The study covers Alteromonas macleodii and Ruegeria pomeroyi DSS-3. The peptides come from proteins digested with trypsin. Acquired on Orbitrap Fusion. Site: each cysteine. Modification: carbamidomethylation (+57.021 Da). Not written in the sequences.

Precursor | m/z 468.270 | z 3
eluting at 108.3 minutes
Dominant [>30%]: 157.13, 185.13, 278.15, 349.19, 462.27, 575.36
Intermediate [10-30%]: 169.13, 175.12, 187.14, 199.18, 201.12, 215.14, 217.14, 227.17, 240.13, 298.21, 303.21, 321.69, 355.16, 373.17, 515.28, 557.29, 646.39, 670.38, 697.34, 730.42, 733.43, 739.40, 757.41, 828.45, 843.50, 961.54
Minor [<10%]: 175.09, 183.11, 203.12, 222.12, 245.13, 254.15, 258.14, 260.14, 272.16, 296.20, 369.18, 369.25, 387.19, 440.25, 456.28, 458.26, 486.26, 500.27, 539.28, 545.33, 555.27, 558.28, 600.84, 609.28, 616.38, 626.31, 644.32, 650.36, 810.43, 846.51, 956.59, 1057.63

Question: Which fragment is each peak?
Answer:
m/z 157.13: a2
m/z 183.11: int LS-H2O
m/z 185.13: b2
m/z 199.18: int IL-CO
m/z 201.12: int LS
m/z 227.17: int IL
m/z 240.13: int EK-H2O
m/z 254.15: int LSA-H2O
m/z 258.14: int EK
m/z 260.14: y2-H2O
m/z 272.16: int LSA
m/z 278.15: y2
m/z 298.21: int AIL
m/z 349.19: y3
m/z 355.16: int EKD-H2O
m/z 369.25: int AILA
m/z 373.17: int EKD
m/z 387.19: int DLSA
m/z 462.27: y4
m/z 486.26: int LEKD
m/z 539.28: b5-H2O
m/z 557.29: b5
m/z 575.36: y5
m/z 600.84: y11-H2O^2+
m/z 646.39: y6
m/z 670.38: b6
m/z 733.43: y7
m/z 739.40: b7-H2O
m/z 757.41: b7
m/z 810.43: b8-H2O
m/z 828.45: b8
m/z 846.51: y8
m/z 961.54: y9

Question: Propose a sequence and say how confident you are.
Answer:
- ALEKDLSAILAMK: 99%

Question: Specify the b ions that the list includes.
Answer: b2, b5, b6, b7 and b8.